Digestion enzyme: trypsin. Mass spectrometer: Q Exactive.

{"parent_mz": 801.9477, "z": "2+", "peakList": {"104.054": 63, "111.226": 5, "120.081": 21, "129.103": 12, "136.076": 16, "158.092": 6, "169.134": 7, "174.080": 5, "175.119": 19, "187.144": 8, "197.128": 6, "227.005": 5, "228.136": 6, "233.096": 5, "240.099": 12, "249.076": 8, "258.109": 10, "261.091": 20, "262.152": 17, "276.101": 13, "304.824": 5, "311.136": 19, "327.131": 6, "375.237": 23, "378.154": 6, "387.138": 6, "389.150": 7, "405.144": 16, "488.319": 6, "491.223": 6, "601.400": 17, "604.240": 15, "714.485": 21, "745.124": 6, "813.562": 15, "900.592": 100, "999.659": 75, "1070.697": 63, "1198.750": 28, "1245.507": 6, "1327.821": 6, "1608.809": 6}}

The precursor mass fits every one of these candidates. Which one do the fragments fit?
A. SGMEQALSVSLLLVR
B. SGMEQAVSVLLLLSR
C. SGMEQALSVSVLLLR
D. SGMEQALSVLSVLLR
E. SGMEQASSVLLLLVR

The peptide is SGMEQAVSVLLLLSR (B). Matched b and y fragment ions: 7 for A, 14 for B, 7 for C, 7 for D and 7 for E.

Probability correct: 0.99
Peak labels: 104.054 is immonium M; 158.092 is y1-17; 175.119 is y1; 233.096 is int ME-28; 240.099 is int EQ-18; 258.109 is int EQ; 261.091 is int ME; 262.152 is y2; 276.101 is b3; 375.237 is y3; 387.138 is b4-18; 389.150 is int MEQ; 405.144 is b4; 488.319 is y4; 601.400 is y5; 604.240 is b6; 714.485 is y6; 813.562 is y7; 900.592 is y8; 999.659 is y9; 1070.697 is y10; 1198.750 is y11